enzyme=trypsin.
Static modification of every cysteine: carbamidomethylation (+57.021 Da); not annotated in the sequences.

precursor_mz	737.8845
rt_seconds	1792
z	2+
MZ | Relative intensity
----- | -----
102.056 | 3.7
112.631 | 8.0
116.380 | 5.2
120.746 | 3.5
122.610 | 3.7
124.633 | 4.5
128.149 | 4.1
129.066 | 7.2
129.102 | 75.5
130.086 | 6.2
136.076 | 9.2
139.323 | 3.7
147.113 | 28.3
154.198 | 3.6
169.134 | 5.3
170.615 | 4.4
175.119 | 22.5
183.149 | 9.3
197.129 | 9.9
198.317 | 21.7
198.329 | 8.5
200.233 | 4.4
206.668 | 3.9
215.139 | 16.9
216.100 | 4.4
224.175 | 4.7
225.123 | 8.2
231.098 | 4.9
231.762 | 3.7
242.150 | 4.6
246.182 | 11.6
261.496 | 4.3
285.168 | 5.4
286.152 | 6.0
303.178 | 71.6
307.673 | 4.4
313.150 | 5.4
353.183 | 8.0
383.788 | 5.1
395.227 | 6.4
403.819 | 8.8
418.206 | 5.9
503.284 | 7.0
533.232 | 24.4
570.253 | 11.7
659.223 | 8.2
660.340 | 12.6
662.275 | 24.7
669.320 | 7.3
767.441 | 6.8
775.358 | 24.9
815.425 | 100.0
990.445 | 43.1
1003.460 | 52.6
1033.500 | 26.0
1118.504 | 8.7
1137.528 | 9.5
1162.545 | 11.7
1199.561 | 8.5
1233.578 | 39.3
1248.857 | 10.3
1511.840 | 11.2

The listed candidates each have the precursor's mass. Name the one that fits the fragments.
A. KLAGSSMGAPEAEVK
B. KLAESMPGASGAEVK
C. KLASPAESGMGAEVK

It's B: KLAESMPGASGAEVK.

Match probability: 99%
Ion assignments: 102.056: immonium E, 129.102: y1-H2O, 130.086: y1-NH3, 147.113: y1, 216.100: internal-GAS, 224.175: b2-H2O, 246.182: y2, 313.150: internal-PGAS, 503.284: y5, 660.340: b6, 815.425: y9, 1033.500: y11, 1162.545: y12, 1233.578: y13